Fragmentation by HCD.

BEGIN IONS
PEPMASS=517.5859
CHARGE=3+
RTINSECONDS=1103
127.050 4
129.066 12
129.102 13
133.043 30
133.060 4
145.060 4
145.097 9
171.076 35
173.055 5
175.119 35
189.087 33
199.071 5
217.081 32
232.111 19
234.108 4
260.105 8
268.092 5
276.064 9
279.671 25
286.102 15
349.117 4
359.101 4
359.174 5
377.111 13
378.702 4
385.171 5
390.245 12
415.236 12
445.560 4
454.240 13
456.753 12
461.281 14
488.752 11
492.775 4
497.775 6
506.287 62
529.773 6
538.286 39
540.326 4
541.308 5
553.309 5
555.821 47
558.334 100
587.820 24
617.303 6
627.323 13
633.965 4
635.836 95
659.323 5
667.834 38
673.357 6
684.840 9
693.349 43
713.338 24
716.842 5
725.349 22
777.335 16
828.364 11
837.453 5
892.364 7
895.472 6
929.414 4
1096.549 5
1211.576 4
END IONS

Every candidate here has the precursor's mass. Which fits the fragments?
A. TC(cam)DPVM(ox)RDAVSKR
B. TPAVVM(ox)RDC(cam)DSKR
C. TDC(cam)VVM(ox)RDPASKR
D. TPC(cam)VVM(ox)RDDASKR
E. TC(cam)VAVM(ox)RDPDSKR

Which one? C, TDC(cam)VVM(ox)RDPASKR. Matched b and y ions per candidate: 5 for A, 3 for B, 14 for C, 4 for D and 4 for E.

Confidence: 99%
Assigned peaks: 133.043 -> imm C(cam), 175.119 -> y1+, 189.087 -> a2+, 199.071 -> b2-H2O+, 217.081 -> b2+, 232.111 -> int C(cam)V-CO, 260.105 -> int C(cam)V, 276.064 -> int DC(cam), 279.671 -> y5++, 349.117 -> a3+, 359.101 -> b3-H2O+, 359.174 -> int C(cam)VV, 377.111 -> b3+, 390.245 -> y3+, 415.236 -> y7++, 445.560 -> y11+++, 456.753 -> y8-CH4SO++, 461.281 -> y4+, 488.752 -> y8++, 506.287 -> y9-CH4SO++, 529.773 -> y9-NH3++, 538.286 -> y9++, 540.326 -> y5-H2O+, 541.308 -> y5-NH3+, 555.821 -> y10-CH4SO++, 558.334 -> y5+, 587.820 -> y10++, 635.836 -> y11-CH4SO++, 659.323 -> y11-NH3++, 667.834 -> y11++, 673.357 -> y6+, 693.349 -> y12-CH4SO++, 716.842 -> y12-NH3++, 725.349 -> y12++, 929.414 -> b8-CH4SO+